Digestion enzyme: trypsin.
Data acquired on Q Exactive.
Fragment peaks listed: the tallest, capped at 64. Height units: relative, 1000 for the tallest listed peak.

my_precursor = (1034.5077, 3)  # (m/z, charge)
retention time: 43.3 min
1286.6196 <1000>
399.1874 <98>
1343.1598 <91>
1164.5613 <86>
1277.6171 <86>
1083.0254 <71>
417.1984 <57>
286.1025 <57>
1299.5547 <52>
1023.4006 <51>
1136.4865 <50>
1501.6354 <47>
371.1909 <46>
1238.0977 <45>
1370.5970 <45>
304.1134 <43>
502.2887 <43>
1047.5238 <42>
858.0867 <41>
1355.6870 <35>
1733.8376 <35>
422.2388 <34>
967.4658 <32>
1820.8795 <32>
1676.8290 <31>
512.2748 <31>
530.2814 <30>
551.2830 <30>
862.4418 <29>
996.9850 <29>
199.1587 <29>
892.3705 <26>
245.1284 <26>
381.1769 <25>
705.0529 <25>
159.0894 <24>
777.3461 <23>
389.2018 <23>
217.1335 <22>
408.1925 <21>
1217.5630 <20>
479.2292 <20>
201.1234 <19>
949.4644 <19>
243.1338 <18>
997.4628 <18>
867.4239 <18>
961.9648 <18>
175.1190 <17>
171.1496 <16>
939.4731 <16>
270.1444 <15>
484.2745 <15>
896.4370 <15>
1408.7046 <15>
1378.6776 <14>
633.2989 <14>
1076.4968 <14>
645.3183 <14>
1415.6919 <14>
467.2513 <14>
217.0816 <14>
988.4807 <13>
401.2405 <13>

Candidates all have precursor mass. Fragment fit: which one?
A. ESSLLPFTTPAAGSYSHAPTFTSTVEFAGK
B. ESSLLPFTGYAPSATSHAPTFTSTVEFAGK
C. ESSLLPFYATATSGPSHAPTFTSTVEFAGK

Answer: C
Matching b and y ions: 12 for A, 12 for B and 18 for C.

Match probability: 0.99
Assigned peaks:
y25++: 1286.6196
b4-H2O: 399.1874
y26++: 1343.1598
y23++: 1164.5613
y25-H2O++: 1277.6171
y22++: 1083.0254
b4: 417.1984
b3-H2O: 286.1025
y24++: 1238.0977
b3: 304.1134
a5: 502.2887
y13: 1355.6870
y17: 1733.8376
y4: 422.2388
y18: 1820.8795
y16: 1676.8290
b5-H2O: 512.2748
b5: 530.2814
y5: 551.2830
y20++: 996.9850
int. PF: 245.1284
a4: 389.2018
int. PF-CO: 217.1335
int. PFY: 408.1925
int. PFYA: 479.2292
int. SL: 201.1234
y17++: 867.4239
y9: 939.4731
int. APT: 270.1444
b2: 217.0816
y20-NH3++: 988.4807
int. SSLL: 401.2405